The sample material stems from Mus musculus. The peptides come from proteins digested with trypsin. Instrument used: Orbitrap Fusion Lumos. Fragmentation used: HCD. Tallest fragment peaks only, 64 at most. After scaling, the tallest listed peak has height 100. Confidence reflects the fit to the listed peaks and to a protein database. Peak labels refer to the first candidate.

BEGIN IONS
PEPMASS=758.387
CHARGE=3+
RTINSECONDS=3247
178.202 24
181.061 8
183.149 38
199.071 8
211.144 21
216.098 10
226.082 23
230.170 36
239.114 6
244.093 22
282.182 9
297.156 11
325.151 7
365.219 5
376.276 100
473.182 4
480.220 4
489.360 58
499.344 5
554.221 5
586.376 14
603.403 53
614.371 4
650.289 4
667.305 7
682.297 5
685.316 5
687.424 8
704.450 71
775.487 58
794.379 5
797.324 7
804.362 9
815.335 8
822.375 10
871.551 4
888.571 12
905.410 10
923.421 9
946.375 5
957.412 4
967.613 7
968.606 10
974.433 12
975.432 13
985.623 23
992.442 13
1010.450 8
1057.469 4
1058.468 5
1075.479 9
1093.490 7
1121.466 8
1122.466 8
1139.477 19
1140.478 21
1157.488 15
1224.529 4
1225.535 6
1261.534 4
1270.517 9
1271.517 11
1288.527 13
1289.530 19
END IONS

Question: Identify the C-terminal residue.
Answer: K (lysine).

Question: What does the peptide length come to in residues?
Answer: Its length is 18 residues.

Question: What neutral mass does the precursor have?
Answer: (m/z − 1.00728) × 3 = 2272.139 Da.

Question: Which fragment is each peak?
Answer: 376.276 [y1 +K[+229.1629]], 489.360 [y2 +L], 603.403 [y3 +N], 704.450 [y4 +T], 775.487 [y5 +A], 888.571 [y6 +L], 985.623 [y7 +P], 244.093 [b2 +EN], 685.316 [b6], 822.375 [b7 +H], 923.421 [b8 +T], 1010.450 [b9 +S], 1157.488 [b10 +M[+15.9949]], 1288.527 [b11 +M], 586.376 [y3-17], 687.424 [y4-17], 871.551 [y6-17], 967.613 [y7-18], 968.606 [y7-17], 226.082 [b2-18], 325.151 [b3-18], 554.221 [b5-18], 667.305 [b6-18], 804.362 [b7-18], 905.410 [b8-18], 992.442 [b9-18], 1093.490 [b10-64], 1139.477 [b10-18], 1224.529 [b11-64], 1270.517 [b11-18], 216.098 [a2], 794.379 [a7], 183.149 [int PL-28], 211.144 [int PL], 239.114 [int HT], 282.182 [int PLA], 473.182 [int HTSM[+15.9949]], 480.220 [int DNLH], 230.170 [tag ion], 1140.478 [b10-18 13C], 1225.535 [b11-64 13C], 1271.517 [b11-18 13C], 1289.530 [b11 13C]

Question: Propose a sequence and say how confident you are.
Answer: ENVDNLHTSM[+15.9949]MPLATNLK[+229.1629]
Reliability: 99%

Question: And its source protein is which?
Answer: Apolipoprotein A-IV (Apoa4, P06728), residues 170 to 187.

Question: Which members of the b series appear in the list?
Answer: b2, b6, b7, b8, b9, b10 and b11.